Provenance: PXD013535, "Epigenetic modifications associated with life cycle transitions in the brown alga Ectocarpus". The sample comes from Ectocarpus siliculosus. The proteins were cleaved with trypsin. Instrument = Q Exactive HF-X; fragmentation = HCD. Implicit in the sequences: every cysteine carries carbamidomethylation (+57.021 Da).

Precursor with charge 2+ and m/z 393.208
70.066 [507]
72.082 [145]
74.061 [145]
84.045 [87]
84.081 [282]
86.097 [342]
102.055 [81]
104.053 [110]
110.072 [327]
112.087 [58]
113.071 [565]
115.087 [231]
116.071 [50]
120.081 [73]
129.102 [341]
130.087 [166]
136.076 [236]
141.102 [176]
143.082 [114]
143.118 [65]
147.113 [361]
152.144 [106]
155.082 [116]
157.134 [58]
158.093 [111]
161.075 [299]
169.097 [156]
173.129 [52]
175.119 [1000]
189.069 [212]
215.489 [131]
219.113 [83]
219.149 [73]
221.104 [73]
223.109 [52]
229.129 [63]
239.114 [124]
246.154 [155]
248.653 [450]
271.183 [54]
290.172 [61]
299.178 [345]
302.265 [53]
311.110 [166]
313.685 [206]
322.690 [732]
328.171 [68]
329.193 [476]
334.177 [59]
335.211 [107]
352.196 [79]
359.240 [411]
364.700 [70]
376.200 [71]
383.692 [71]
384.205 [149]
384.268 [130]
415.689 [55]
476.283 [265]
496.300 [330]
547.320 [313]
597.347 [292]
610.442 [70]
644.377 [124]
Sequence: GMTHIAR
Assignment confidence: 99%
Alternatives: -
Modified residues: none
Calculated monoisotopic mass: 784.4014 Da
Matched intensity: 40%
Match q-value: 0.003
Source protein: Ribosomal protein L3 (Esi_0110_0046, D7FHR5)
Position in protein: 85-91
Organism: Ectocarpus siliculosus
Neutral mass: 784.401 Da
Ion assignments:
74.06 → imm(T)
86.10 → imm(L/I)
104.05 → imm(M)
110.07 → imm(H)
112.09 → imm(R-NH3)
158.09 → y1-NH3
161.08 → a2
175.12 → y1
189.07 → b2
229.13 → y2-NH3
246.15 → y2
248.65 → y4++
290.17 → y5-H2O++
299.18 → y5++
352.20 → internal THI
359.24 → y3
364.70 → y6++
384.21 → precursor-H2O++
496.30 → y4
597.35 → y5